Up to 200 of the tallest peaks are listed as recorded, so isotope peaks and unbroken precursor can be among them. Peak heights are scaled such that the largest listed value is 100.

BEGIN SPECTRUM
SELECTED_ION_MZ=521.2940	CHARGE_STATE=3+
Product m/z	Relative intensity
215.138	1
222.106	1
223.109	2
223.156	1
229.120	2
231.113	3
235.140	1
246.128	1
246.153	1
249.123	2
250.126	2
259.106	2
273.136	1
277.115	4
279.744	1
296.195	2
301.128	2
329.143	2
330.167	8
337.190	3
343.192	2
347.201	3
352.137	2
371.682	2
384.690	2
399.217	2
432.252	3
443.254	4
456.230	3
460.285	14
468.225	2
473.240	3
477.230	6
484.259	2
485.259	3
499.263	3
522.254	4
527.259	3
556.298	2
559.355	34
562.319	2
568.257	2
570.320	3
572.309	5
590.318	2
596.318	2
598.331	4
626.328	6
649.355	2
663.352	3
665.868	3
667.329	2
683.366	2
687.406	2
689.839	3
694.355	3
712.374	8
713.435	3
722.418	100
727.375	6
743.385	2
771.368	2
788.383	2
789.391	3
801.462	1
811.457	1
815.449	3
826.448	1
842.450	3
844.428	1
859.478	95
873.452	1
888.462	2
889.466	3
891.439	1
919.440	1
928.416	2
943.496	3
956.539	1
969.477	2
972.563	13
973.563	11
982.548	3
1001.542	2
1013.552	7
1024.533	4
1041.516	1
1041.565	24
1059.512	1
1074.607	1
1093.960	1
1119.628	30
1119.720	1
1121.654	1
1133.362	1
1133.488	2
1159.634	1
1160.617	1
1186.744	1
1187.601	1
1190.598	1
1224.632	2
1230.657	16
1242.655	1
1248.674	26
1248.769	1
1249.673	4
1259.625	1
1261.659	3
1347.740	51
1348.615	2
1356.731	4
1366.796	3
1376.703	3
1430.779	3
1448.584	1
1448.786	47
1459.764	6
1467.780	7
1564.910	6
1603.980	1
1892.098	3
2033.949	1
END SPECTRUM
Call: LTVEFLHYVITAR
Estimated confidence: 99%
Modified residues: none; Molecular formula: C74H116N18O19; Explained intensity: 67%; Bonds covered: 11 of 12; Protein's organism: Mus musculus; Residues the ladder does not order: A12-R13
Peak annotations: 215.138 -> b2+ | 229.120 -> int(VE) | 246.153 -> y2+ | 273.136 -> int(HY-CO) | 296.195 -> b3-H2O+ | 301.128 -> int(HY) | 330.167 -> int(TVE) | 347.201 -> y3+ | 443.254 -> b4+ | 460.285 -> y4+ | 477.230 -> int(TVEF) | 527.259 -> int(EFLH) | 559.355 -> y5+ | 562.319 -> a5+ | 572.309 -> b5-H2O+ | 590.318 -> b5+ | 722.418 -> y6+ | 842.450 -> y7-NH3+ | 859.478 -> y7+ | 972.563 -> y8+ | 973.563 -> y8+ 13C | 1119.628 -> y9+ | 1230.657 -> y10-H2O+ | 1248.674 -> y10+ | 1249.673 -> y10+ 13C | 1347.740 -> y11+ | 1430.779 -> y12-H2O+ | 1448.786 -> y12+

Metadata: This sample is of Mus musculus origin. The sample: treatment: proximity-dependent biotinylation of Lima1 interactors; extract: anti-biotin antibody enrichment of biotinylated peptides. The peptides come from proteins digested with trypsin. Analysis was carried out on timsTOF Pro. The peak lists were processed by MaxQuant, which moves fragments of known charge to their 1+ m/z.